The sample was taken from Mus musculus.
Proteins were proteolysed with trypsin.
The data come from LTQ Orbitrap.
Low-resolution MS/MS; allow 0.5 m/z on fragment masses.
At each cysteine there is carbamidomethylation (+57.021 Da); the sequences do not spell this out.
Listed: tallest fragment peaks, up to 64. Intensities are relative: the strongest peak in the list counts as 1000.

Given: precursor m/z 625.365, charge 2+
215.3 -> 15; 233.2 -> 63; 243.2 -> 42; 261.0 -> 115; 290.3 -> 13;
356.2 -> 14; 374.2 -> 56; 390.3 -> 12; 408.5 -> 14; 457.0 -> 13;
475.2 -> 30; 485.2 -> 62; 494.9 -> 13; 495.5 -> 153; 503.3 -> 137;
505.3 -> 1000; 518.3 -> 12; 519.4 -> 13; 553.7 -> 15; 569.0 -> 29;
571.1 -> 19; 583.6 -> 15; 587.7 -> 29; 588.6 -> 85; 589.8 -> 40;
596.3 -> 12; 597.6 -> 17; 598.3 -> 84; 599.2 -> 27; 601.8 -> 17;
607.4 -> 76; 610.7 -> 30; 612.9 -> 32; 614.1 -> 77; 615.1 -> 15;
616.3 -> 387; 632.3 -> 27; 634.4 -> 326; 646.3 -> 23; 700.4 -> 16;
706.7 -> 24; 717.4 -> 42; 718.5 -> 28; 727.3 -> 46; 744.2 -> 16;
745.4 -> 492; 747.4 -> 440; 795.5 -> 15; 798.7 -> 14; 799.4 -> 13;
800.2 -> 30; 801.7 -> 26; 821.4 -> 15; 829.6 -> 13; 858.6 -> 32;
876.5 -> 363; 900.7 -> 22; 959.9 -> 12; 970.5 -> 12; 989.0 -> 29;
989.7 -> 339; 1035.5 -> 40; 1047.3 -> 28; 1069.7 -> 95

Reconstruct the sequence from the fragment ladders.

Precursor m/z = 625.365, charge = 2+, neutral mass = 1248.715 Da.

Starting from water plus a proton (19.018), the y series reads from the C-terminus:
y? 505.3: +486.3 = a gap that this step does not resolve
y? 634.4: +129.1 = E
y? 747.4: +113.0 = L/I
y? 876.5: +129.1 = E
y? 989.7: +113.2 = L/I
Going from the last y ion to the whole peptide (MH+): 260.0 = possibly E + M, or F + L/I, or L/I + M(+15.99), or P + Y

b-ion series, N-terminus onward, starting at 1.007 (a proton):
b2 261.0: +260.0 = possibly E + M, or F + L/I, or L/I + M(+15.99), or P + Y
b4 503.3: +242.3 = possibly E + L/I, or K/Q + N
b6 745.4: +242.1 = possibly E + L/I, or K/Q + N
b8 970.5: +225.1 = possibly K/Q + P
b9 1069.7: +99.2 = V
End of the b ladder to MH+ - H2O: 162.0 = a gap that this step does not resolve

Sequence with mass gaps: {260.0}LELE{225.1}V{162.0}. Read L as L or I.

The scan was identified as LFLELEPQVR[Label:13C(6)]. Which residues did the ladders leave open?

260.0 = LF (calculated 260.152)
225.1 = PQ (calculated 225.111)
162.0 = R[Label:13C(6)] (calculated 162.121)
Peptide mass: 1248.717 Da (calculated).

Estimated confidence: very high
Fragment matches:
ion	m/z
a2	233.2
b2-H2O	243.2
b2	261.0
a4	475.2
b4-H2O	485.2
y8(2+)	495.5
b4	503.3
y4	505.3
y9(2+)	569.0
b5-H2O	598.3
b5-H2O 13C	599.2
y5	634.4
a6	717.4
b6-H2O	727.3
b6	745.4
y6	747.4
y7-H2O	858.6
y7	876.5
b8	970.5
y8	989.7
b9	1069.7